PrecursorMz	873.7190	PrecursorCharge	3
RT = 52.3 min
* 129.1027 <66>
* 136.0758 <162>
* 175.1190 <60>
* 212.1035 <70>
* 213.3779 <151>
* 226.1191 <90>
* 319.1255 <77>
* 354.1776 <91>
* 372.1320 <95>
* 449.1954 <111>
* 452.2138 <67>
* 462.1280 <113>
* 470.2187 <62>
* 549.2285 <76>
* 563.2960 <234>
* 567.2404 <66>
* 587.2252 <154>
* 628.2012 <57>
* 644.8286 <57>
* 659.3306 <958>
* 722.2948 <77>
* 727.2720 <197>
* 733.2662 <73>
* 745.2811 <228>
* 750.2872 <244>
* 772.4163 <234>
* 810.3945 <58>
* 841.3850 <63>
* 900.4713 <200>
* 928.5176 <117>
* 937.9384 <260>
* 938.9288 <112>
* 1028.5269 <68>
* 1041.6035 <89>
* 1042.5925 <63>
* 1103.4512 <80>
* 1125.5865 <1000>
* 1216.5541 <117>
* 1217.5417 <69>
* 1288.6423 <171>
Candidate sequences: {"ADDC(cam)PSVPNC(cam)SQYPQQLPIC(cam)NR": "90%"}
Modified residues: carbamidomethylation on C4, carbamidomethylation on C10 and carbamidomethylation on C20
Elemental formula: C107H167N33O38S3
Error: +1.5 ppm
Intensity explained: 77%
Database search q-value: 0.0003
Measured neutral mass: 2618.135 Da
Peptide ends: one end was not made by the enzyme
Assigned peaks: 136.0758 -> Y immonium, 175.1190 -> y1, 212.1035 -> internal-PN, 226.1191 -> internal-PQ, 354.1776 -> internal-PQQ, 372.1320 -> internal-PNC(cam), 449.1954 -> y3, 462.1280 -> b4, 563.2960 -> y9(2+), 587.2252 -> internal-PNC(cam)SQ, 628.2012 -> b6-18, 644.8286 -> y10(2+), 659.3306 -> y5, 727.2720 -> b7-18, 745.2811 -> b7, 750.2872 -> internal-PNC(cam)SQY, 772.4163 -> y6, 900.4713 -> y7, 937.9384 -> y15(2+), 1028.5269 -> y8, 1125.5865 -> y9, 1288.6423 -> y10

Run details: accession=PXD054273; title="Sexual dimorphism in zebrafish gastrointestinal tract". The sample was obtained from Danio rerio. The sample: material: gastrointestinal tract. The proteins underwent trypsin digestion. Mass spectrometer Q Exactive HF, fragmentation HCD.